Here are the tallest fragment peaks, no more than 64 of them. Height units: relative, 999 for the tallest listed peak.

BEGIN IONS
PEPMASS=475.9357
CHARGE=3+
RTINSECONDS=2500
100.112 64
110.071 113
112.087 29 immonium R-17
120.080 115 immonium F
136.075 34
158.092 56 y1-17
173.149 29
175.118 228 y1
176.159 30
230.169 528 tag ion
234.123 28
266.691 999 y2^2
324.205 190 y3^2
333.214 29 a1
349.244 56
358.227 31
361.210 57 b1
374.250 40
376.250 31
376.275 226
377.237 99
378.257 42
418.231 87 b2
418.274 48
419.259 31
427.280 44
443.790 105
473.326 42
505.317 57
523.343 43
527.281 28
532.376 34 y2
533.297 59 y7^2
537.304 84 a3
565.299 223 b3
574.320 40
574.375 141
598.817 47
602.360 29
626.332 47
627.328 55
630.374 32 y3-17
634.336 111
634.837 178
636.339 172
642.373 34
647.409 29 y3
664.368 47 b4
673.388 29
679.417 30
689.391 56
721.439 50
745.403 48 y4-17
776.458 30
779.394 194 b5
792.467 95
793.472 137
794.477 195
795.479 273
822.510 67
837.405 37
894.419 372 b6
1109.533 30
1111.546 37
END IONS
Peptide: [+229.1629]-MGFVDDK[+229.1629]R (firm, 99%)
Backbone bonds with an ion: 7 of 7

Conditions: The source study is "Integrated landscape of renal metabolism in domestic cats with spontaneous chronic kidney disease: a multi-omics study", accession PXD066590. The sample was taken from Felis catus. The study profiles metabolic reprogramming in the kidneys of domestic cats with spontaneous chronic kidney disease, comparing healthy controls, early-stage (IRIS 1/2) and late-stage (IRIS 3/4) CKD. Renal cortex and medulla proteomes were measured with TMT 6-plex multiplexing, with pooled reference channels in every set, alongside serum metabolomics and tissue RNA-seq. Recorded for this sample: material: kidney cortex. Enzymatic digestion was performed using trypsin. The peptides were measured on Orbitrap Fusion Lumos.